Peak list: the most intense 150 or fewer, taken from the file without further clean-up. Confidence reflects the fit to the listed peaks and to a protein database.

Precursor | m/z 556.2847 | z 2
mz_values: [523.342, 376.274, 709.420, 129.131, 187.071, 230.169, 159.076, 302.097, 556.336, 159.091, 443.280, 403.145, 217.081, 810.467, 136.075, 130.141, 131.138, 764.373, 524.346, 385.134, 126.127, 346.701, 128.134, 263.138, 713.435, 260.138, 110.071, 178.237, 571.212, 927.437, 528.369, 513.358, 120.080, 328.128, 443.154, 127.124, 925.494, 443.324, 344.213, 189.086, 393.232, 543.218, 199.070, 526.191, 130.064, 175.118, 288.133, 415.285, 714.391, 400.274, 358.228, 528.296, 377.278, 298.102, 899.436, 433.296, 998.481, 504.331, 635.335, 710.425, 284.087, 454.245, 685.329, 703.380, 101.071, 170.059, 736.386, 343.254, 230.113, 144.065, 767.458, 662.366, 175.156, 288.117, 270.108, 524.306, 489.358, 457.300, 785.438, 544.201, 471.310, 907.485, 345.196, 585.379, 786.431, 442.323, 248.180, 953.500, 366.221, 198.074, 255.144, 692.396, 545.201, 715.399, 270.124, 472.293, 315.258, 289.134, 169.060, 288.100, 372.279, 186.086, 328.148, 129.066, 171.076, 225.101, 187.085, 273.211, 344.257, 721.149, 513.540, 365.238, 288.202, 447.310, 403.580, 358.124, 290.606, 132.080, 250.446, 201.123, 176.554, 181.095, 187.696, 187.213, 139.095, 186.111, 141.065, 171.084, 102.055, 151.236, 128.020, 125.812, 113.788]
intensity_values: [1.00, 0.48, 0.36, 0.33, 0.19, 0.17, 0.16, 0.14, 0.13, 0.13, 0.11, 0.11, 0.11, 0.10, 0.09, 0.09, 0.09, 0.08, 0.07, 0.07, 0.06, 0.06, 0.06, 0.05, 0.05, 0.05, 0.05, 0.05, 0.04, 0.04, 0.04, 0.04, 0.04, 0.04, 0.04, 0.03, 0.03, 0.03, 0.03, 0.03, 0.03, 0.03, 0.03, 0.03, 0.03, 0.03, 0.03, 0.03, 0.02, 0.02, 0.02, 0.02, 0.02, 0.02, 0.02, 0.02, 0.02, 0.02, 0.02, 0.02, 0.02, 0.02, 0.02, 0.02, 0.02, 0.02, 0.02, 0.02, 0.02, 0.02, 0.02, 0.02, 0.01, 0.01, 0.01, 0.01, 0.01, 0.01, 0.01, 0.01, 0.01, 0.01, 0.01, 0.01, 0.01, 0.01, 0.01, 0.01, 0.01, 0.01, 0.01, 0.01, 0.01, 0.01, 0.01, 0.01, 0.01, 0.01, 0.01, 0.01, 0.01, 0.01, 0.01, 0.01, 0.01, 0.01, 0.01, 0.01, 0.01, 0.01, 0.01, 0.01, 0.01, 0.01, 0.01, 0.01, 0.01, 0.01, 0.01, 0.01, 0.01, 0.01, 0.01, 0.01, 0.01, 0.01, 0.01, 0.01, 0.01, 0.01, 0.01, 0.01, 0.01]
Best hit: DADTWFK[TMT6plex]
P(correct): 0.95
Elemental formula: C49[13C]4H75N10[15N]O15 | Precursor error: -0.0 ppm | Matched intensity: 67% | Cleavages seen: 5 of 6 | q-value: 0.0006 | Taxon: Felis catus | Observed mass: 1110.555 Da
Peak identities: Imm-F at 120.080; reporter at 126.127; reporter at 127.124; reporter at 128.134; reporter at 129.131; reporter at 130.141; reporter at 131.138; a2 at 159.076; Imm-W at 159.091; b2-H2O at 169.060; b2 at 187.071; int. DT-CO at 189.086; int. DT-H2O at 199.070; int. DT at 217.081; tag ion at 230.169; int. TW-CO at 260.138; int. ADT-H2O at 270.108; int. TW-H2O at 270.124; b3-H2O at 284.087; int. ADT at 288.117; int. TW at 288.133; int. TW isotope at 289.134; b3 at 302.097; y1 at 376.274; y1 isotope at 377.278; b4-H2O at 385.134; b4 at 403.145; y5-H2O²⁺ at 454.245; y2 at 523.342; y2 isotope at 524.346; b5-H2O at 571.212; y3-NH3 at 692.396; y3 at 709.420; y3 isotope at 710.425; y4 at 810.467; y5-H2O at 907.485; y5 at 925.494

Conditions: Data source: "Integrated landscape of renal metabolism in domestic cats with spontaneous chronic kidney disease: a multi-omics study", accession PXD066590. This sample is of Felis catus origin. Recorded for this sample: material: kidney cortex. Proteins were proteolysed with trypsin. Tandem mass spectra were obtained on Orbitrap Fusion Lumos.